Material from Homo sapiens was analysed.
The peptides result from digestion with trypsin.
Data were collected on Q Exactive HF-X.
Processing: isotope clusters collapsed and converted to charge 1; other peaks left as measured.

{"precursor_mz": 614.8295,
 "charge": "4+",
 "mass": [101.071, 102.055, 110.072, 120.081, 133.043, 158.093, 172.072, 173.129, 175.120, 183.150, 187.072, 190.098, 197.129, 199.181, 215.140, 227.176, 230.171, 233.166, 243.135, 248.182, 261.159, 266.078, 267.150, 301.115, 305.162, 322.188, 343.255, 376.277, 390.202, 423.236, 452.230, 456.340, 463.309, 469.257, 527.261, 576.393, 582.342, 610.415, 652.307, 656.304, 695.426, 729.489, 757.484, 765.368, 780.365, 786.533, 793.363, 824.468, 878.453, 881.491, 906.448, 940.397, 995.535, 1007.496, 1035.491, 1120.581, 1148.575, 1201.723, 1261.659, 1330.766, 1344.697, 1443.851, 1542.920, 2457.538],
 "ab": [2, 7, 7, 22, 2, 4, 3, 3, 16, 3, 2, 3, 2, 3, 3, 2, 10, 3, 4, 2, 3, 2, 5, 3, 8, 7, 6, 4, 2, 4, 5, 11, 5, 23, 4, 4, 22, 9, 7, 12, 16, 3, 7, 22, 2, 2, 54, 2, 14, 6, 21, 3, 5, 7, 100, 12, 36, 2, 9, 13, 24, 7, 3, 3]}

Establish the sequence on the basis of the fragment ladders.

Precursor record: m/z 614.8295 | charge 4+ | neutral mass 2455.289 Da.

The y-ion series, read from the C-terminus, with a start of 19.018 (water plus a proton):
y1 175.120: +156.102 = R
y2 322.188: +147.068 = F
y3 469.257: +147.069 = F
y4 582.342: +113.085 = L/I
y5 695.426: +113.084 = L/I
y6 824.468: +129.042 = E
y7 881.491: +57.023 = G
y8 995.535: +114.044 = N
MH+ exceeds the last y ion by 1460.76, corresponding to a gap, left open

b series, N-terminal residue first, counted from a proton (1.007):
b1 390.202: +389.195 = C(+57.02) with the terminal +229.16
b2 527.261: +137.059 = H
b3 656.304: +129.043 = E
b4 793.363: +137.059 = H
b5 906.448: +113.085 = L/I
b6 1035.491: +129.043 = E
b7 1148.575: +113.084 = L/I
b8 1261.659: +113.084 = L/I

The complement of y 995.535 lies 200.11 from b 1261.659: possibly L/I + S, or T + V

The steps fix (tmt)-C(cam)HEHLELL<gap 200.11>NGELLFFR, where a mass stands for residues that they leave open. Read L as L or I.

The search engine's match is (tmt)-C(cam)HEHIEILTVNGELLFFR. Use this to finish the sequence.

200.11 = TV (calculated 200.116)
Calculated mass 2455.288 Da; observed 2455.289 Da.

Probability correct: 99%
Annotation: 102.055 -> Imm-E; 110.072 -> Imm-H; 120.081 -> Imm-F; 133.043 -> Imm-C(cam); 158.093 -> y1-NH3+; 172.072 -> int(NG); 175.120 -> y1+; 187.072 -> int(GE); 197.129 -> int(LT-H2O); 199.181 -> int(IL-CO); 215.140 -> int(LT); 227.176 -> int(IL); 230.171 -> intact tag; 233.166 -> int(LF-CO); 243.135 -> int(IE); 261.159 -> int(LF); 301.115 -> int(NGE); 305.162 -> y2-NH3+; 322.188 -> y2+; 390.202 -> b1+; 452.230 -> y3-NH3+; 469.257 -> y3+; 527.261 -> b2+; 582.342 -> y4+; 656.304 -> b3+; 695.426 -> y5+; 765.368 -> a4+; 793.363 -> b4+; 824.468 -> y6+; 878.453 -> a5+; 881.491 -> y7+; 906.448 -> b5+; 995.535 -> y8+; 1007.496 -> a6+; 1035.491 -> b6+; 1120.581 -> a7+; 1148.575 -> b7+; 1261.659 -> b8+; 1344.697 -> b9-H2O+